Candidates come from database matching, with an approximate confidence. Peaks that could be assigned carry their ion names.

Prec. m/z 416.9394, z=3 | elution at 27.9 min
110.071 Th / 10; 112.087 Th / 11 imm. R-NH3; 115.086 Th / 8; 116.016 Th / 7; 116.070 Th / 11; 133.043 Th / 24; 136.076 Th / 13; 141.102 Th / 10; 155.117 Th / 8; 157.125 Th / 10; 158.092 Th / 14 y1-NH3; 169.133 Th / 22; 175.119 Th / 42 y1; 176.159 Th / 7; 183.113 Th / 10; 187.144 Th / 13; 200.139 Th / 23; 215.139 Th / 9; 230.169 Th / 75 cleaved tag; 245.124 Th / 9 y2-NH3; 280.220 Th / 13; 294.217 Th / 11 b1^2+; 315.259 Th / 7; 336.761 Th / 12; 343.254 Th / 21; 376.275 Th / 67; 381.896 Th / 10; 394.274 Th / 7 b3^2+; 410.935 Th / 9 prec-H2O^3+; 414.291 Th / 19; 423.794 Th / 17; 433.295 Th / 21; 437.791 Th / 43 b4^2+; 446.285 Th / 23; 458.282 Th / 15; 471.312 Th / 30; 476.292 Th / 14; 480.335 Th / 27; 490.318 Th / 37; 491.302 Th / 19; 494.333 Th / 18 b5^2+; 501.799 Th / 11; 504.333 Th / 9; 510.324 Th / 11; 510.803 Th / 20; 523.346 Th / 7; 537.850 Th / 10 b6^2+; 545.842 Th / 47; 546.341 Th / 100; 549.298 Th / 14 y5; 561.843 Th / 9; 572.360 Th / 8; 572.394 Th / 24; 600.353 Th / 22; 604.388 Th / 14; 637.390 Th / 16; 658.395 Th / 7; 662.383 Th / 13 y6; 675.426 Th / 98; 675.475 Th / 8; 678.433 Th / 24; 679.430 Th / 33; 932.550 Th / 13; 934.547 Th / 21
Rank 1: (tmt)-K(tmt)ISSLSR
How sure: probable, 90%
Could also be: none in contention
Monoisotopic mass: 1247.7967 Da; Share of listed intensity explained: 21%; Cleavages seen: 6 of 6; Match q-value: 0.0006; Protein: Enoyl-CoA hydratase domain-containing protein 3, mitochondrial (Echdc3, Q9D7J9); Protein positions: 239-245; Species: Mus musculus; Order not fixed by the main ion series: none

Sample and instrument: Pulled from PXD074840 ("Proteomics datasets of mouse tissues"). Organism: Mus musculus. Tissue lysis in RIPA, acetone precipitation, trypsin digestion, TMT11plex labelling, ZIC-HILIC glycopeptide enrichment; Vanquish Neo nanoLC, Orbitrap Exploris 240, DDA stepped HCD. The sample: strain: C57BL/6N; sex: male and female mixed in TMT set. Enzymatic digestion was performed using trypsin. Spectra were acquired by HCD fragmentation; the instrument was Orbitrap Exploris 240.